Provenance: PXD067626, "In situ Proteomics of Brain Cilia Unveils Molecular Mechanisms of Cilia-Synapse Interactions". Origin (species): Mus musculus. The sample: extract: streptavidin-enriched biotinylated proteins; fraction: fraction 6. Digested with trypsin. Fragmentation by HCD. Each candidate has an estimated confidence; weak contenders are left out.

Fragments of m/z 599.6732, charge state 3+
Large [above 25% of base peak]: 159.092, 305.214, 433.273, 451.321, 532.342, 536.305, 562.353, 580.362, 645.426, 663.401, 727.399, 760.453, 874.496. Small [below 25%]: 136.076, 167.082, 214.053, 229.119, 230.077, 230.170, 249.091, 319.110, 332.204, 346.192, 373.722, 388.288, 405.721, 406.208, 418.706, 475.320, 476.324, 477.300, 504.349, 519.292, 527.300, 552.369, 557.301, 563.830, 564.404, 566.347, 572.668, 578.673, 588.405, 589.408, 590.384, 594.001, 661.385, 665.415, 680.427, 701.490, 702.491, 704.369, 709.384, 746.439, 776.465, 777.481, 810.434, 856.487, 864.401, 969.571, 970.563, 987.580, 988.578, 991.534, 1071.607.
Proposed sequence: (tmtpro)-QVLDNLT(-h2o)M(ox)EK(tmtpro) (likely, 80%); else (tmtpro)-QVLDNLTM(ox)E(-h2o)K(tmtpro) (unlikely, 10%)
Source protein: Keratin, type I cytoskeletal 9 (KRT9, P35527); Protein positions: 262-271; Taxon: Homo sapiens
Marked peaks (first sequence): 229.119 (int LD); 230.077 (int DN); 305.214 (cleaved tag); 373.722 (y4-CH4SO++); 405.721 (y4++); 433.273 (b1+); 451.321 (y1+); 504.349 (a2+); 532.342 (b2+); 562.353 (y2-H2O+); 580.362 (y2+); 594.001 (precursor-NH3+++); 645.426 (b3+); 663.401 (y3-CH4SO+); 709.384 (y3-H2O+); 727.399 (y3+); 746.439 (y4-CH4SO+); 760.453 (b4+); 810.434 (y4+); 856.487 (b5-H2O+); 874.496 (b5+); 969.571 (b6-H2O+); 987.580 (b6+); 988.578 (b6+ isotope)